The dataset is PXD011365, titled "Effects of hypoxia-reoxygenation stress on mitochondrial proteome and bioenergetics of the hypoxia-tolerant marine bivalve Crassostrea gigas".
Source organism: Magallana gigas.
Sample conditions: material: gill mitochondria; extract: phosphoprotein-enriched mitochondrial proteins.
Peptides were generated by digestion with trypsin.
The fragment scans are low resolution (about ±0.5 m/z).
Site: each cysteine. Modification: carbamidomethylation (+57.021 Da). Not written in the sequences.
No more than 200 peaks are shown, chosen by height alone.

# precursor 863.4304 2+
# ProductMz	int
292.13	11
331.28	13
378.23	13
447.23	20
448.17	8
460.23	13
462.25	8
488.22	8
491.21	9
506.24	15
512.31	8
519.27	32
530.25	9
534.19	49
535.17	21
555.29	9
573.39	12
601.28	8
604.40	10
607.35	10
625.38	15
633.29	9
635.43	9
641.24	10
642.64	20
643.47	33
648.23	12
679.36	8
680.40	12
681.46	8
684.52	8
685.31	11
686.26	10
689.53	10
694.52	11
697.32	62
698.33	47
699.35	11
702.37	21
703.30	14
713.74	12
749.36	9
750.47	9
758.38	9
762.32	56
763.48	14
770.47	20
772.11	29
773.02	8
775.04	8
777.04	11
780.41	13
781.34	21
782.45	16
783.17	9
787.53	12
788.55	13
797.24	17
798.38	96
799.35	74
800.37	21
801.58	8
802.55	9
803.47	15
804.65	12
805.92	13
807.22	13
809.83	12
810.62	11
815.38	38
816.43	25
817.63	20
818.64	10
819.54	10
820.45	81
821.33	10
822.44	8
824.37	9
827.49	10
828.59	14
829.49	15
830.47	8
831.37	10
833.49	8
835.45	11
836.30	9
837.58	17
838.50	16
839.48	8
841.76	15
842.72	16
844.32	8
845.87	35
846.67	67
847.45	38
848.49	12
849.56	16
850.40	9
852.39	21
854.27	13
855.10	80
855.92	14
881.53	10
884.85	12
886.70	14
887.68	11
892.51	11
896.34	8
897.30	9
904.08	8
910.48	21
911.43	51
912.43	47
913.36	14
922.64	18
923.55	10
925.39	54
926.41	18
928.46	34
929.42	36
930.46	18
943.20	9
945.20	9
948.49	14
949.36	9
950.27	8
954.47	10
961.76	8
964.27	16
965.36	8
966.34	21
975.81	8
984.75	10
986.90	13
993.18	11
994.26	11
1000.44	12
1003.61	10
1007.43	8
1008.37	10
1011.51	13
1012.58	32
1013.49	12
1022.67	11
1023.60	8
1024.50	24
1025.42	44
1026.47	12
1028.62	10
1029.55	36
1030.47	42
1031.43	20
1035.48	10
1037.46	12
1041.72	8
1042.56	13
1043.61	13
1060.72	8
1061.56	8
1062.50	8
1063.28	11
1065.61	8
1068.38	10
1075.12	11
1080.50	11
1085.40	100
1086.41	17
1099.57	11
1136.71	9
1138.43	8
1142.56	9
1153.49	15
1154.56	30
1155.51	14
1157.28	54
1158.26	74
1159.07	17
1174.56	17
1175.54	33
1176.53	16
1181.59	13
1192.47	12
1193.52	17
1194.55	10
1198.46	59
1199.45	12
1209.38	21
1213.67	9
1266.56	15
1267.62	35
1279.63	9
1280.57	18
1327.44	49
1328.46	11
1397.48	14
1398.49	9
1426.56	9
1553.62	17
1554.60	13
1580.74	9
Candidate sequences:
  SSDAVLELITYSNDAK, near certain
Modifications: none | Formula: C74H120N18O29 | Monoisotopic mass: 1724.8469 Da | Matched intensity: 17% | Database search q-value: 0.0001 | Protein match: G-protein coupled receptor 133 (A0A8W8NH01) | Location: 136-151 | Observed mass: 1724.846 Da | Order not shown by the fragments: S1-V5, N13-K16
Identified fragments: 447.23 y4, 534.19 y5, 697.32 y6, 798.38 y7, 911.43 y8, 1024.50 y9, 1153.49 y10, 1266.56 y11, 460.23 b5, 702.37 b7, 815.38 b8, 928.46 b9, 1029.55 b10, 1279.63 b12, 781.34 y7-NH3, 1007.43 y9-NH3, 555.29 b6-H2O, 910.48 b9-H2O, 1011.51 b10-H2O, 1174.56 b11-H2O, 448.17 y4 13C, 535.17 y5 13C, 816.43 b8 13C